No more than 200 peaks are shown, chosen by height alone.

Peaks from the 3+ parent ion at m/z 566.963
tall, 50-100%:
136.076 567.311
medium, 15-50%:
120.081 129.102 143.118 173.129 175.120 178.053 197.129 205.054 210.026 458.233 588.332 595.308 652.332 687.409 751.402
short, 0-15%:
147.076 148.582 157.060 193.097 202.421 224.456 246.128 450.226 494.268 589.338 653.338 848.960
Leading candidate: none found
Neutral mass: 1697.867 Da

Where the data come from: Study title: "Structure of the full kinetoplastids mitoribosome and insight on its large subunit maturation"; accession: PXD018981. Organisms in this study: Leishmania tarentolae and Trypanosoma cruzi cruzi. Measured on Q Exactive.